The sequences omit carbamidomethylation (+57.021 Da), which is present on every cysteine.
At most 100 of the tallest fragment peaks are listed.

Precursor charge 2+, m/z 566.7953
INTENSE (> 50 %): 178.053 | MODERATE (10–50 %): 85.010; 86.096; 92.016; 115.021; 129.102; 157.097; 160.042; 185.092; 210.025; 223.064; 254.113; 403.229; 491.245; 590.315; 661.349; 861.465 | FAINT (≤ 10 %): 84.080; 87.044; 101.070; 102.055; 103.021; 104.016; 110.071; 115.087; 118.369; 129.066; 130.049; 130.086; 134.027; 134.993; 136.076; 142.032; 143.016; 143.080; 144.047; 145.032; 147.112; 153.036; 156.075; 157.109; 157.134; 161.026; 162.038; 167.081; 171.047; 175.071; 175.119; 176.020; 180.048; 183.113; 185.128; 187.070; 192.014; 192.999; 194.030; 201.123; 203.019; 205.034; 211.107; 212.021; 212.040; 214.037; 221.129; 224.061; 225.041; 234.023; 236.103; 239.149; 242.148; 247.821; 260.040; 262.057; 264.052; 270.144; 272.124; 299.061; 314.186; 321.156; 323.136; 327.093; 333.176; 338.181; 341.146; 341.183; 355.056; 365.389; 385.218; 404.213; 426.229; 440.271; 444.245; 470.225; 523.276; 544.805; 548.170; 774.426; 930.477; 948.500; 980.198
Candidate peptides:
1. SPSSLAVSAGEK, 99%
Modified residues: none
Chemical formula: C47H81N13O19
Theoretical neutral mass: 1131.5772 Da
Mass error: -1.0 ppm
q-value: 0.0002
Stretches of unproven order: G10-E11
Marked peaks:
y1 +K: 147.112
y3 +GE: 333.176
y4 +A: 404.213
y5 +S: 491.245
y6 +V: 590.315
y7 +A: 661.349
y8 +L: 774.426
y9 +S: 861.465
y10 +S: 948.500
y11²⁺ +P: 523.276
b2 +SP: 185.092
b3 +S: 272.124
y1-H2O: 129.102
y1-NH3: 130.086
b2-H2O: 167.081
b3-H2O: 254.113
b4-H2O: 341.146
a2: 157.097
imm. K-NH3: 84.080
imm. L/I: 86.096
imm. E: 102.055

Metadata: The analysed material came from Mus musculus. Sample details: strain: C57BL/6J; material: testis; time: 8 weeks of age; extract: calmodulin immunoprecipitation eluate. Peptides were generated by digestion with trypsin. MS/MS acquired on Q Exactive HF. Charge deconvolution was applied to those fragments whose charge was readable.